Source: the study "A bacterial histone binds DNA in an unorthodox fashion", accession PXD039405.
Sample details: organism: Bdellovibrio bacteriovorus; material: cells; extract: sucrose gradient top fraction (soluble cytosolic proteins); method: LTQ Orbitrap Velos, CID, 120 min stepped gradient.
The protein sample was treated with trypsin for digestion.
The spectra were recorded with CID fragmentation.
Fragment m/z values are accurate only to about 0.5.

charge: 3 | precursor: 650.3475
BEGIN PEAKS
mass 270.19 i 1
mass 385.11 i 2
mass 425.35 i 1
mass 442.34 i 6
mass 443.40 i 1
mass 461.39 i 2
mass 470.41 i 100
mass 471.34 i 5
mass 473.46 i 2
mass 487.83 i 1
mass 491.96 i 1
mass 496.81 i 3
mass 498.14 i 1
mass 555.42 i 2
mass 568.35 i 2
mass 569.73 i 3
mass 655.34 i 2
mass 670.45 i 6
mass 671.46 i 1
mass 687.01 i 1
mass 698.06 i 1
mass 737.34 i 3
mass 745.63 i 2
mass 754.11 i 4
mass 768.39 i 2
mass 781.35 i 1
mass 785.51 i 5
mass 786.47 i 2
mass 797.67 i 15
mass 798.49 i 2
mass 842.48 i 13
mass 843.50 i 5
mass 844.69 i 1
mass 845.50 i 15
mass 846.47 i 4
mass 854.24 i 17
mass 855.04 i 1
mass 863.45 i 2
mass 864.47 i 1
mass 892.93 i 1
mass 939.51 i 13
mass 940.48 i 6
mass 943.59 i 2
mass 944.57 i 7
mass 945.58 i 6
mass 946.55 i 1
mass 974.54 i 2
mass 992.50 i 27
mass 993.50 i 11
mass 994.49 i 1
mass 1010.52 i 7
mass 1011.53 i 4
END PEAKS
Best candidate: ELLSKYEFPGDDIPVVK
Chance of being right: 0.99
Modified residues: none | Chemical formula: C91H141N19O28 | Calculated mass: 1948.0193 Da | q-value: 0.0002 | Protein match: Elongation factor Tu (tuf, Q6MJ00) | Protein positions: 156-172 | Measured neutral mass: 1948.021 Da
Ion assignments: 442.34 y4 | 443.40 y4 isotope | 470.41 y9++ | 496.81 b8-H2O++ | 670.45 y6 | 671.46 y6 isotope | 754.11 y13++ | 785.51 y7 | 786.47 y7 isotope | 797.67 y14++ | 842.48 y8 | 854.24 y15++ | 939.51 y9 | 940.48 y9 isotope | 992.50 b8-H2O | 993.50 b8-H2O isotope | 1010.52 b8 | 1011.53 b8 isotope